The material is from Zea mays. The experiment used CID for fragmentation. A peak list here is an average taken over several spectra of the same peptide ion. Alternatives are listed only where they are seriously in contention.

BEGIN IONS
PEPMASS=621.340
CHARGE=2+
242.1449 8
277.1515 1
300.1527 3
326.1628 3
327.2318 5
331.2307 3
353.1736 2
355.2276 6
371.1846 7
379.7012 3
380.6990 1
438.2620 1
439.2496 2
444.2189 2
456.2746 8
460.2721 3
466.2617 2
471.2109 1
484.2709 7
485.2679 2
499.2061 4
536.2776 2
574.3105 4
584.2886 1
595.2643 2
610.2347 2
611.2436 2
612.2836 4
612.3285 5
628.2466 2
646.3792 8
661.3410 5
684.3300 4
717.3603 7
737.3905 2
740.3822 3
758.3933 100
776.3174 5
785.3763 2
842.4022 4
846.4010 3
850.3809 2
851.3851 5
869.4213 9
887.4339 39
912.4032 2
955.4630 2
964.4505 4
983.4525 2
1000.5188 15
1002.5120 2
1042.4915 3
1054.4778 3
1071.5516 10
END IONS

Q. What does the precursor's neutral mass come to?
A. With 1.00728 as the proton mass, (m/z − 1.00728) × 2 = 1240.665 Da.

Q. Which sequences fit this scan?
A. {"GLALEPSNEALK": 0.99}

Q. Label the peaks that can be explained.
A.
mz,ion
242.1449,b3
327.2318,a4
331.2307,y3
355.2276,b4
371.1846,y7-17^2
379.7012,y7^2
444.2189,y8^2
456.2746,a5
460.2721,y4
466.2617,b5-18
484.2709,b5
485.2679,b5 iso1
499.2061,int PSNEA
536.2776,y10^2
574.3105,y5
612.2836,int PSNEAL
612.3285,precursor-18^2
661.3410,y6
740.3822,y7-18
758.3933,y7
869.4213,y8-18
887.4339,y8
964.4505,b10-18
1000.5188,y9
1071.5516,y10

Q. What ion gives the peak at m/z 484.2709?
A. The signal at m/z 484.2709 is annotated b5: the first 5 residues (GLALE), charge 1+.

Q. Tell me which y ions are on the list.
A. y3, y4, y5, y6, y7, y8, y9 and y10.

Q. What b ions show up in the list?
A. b3, b4 and b5.

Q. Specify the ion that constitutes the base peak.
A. The peak at m/z 758.3933 belongs to y7, i.e. the last 7 residues (PSNEALK), charge 1+.